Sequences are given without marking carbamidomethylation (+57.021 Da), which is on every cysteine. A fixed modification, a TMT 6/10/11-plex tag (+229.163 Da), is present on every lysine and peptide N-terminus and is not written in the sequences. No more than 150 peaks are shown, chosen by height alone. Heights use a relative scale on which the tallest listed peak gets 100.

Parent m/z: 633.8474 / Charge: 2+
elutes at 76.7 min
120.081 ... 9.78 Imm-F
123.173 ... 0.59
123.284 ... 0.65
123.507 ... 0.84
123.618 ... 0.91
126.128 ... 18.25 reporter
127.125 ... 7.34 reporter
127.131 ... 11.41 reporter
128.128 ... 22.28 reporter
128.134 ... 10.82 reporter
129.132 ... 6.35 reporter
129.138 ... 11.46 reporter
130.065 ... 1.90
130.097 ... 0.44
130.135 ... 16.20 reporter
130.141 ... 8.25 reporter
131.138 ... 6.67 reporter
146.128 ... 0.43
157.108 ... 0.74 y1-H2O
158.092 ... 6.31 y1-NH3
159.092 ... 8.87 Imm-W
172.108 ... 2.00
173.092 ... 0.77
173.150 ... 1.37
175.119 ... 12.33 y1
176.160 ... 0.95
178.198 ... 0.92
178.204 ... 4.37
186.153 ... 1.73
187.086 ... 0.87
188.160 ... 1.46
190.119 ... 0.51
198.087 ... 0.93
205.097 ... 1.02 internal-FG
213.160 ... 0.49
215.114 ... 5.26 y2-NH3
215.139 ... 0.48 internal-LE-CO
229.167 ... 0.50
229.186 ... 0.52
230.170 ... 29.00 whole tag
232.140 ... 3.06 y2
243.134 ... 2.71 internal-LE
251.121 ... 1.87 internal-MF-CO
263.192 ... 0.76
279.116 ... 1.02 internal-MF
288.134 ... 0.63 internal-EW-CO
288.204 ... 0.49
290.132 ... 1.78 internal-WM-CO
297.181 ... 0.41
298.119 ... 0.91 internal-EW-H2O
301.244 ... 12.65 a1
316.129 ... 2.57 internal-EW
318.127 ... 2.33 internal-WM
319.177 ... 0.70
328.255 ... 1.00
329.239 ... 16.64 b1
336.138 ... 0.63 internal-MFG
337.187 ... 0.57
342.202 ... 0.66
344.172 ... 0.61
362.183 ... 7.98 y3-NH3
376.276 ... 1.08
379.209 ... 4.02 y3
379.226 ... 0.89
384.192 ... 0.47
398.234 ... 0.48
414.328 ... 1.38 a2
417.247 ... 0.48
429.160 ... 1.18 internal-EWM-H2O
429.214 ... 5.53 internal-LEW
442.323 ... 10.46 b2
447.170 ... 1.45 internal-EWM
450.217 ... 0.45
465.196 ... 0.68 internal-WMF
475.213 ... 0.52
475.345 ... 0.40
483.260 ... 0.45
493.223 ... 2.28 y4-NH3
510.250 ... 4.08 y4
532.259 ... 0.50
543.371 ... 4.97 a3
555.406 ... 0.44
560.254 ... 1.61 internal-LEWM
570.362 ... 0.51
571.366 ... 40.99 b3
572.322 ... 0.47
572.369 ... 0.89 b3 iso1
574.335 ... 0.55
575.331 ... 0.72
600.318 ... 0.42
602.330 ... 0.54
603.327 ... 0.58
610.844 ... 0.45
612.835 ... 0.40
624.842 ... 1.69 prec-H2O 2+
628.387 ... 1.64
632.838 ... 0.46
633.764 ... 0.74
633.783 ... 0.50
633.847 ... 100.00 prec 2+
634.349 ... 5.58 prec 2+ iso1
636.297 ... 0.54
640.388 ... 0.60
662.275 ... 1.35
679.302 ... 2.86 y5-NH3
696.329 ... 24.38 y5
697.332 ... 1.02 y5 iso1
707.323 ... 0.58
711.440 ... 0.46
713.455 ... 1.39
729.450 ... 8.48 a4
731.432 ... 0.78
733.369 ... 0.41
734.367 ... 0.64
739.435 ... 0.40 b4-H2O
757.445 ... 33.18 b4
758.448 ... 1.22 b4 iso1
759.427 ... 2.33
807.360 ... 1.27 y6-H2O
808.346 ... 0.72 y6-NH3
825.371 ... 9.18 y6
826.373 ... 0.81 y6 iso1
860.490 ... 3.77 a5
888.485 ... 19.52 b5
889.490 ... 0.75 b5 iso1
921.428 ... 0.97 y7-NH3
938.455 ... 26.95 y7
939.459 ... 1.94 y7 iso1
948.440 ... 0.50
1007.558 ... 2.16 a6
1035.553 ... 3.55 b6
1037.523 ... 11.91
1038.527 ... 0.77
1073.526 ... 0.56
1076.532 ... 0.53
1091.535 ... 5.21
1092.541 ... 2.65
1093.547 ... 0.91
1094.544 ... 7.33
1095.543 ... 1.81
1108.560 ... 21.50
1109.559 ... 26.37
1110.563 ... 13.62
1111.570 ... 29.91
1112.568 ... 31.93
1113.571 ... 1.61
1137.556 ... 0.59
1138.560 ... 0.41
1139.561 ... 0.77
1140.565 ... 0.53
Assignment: VLEWMFGR [0.99]
Chemical formula: C57[13C]4H92N13[15N]O13S | Mass error: +0.7 ppm | Intensity explained: 73% | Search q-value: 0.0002 | Source protein: Phosphoenolpyruvate carboxykinase, cytosolic [GTP] (Pck1, Q9Z2V4) | Protein positions: 536-543 | Neutral mass: 1265.680 Da

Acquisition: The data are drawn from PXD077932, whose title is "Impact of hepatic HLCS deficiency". The sample was sourced from Mus musculus. Enzyme: trypsin. Instrument: Orbitrap Fusion Lumos (fragmentation by HCD).